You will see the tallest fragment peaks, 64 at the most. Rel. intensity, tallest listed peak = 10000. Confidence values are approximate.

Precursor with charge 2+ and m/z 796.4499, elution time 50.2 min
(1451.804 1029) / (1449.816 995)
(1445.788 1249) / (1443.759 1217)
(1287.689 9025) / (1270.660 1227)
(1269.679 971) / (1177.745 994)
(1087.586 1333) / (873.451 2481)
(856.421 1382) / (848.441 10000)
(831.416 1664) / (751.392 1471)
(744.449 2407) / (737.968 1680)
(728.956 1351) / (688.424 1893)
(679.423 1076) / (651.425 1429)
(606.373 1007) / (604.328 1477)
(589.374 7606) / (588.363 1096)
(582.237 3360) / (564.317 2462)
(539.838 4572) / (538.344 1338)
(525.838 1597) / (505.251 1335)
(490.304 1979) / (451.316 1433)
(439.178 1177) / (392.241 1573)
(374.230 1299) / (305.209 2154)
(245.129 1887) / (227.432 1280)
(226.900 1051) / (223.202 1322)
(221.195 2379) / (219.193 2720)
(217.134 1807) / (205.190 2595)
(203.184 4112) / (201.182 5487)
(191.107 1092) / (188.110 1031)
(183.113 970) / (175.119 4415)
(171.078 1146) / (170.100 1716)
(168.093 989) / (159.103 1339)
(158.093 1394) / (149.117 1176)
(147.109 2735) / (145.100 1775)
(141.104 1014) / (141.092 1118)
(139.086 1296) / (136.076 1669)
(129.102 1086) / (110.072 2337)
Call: [+304.2054]-SITLPPDEIFR (highly likely)
Formula: C66[13C]7H118N17[15N]O21; Calculated mass: 1590.8924 Da; Precursor error: -4.5 ppm; Bond coverage: 6 of 10; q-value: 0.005; Measured neutral mass: 1590.885 Da; Order not fixed by the main ion series: P5-D7, E8-F10
Fragment ions:
y1	175.119
y4	564.317
y7	873.451
y9	1087.586
b1	392.241
b3	606.373
y1-NH3	158.093
y7-NH3	856.421
b3-H2O	588.363

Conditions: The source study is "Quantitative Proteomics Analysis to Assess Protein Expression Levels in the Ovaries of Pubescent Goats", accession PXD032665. In terms of species, the sample is from Capra hircus. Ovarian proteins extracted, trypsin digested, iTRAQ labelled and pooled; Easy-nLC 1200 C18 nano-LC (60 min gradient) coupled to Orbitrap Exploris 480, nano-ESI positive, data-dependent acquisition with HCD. Conditions of this sample: strain: Anhui white goat; material: ovary; itraq mix: prepubertal and pubertal ovaries. The protease here was trypsin.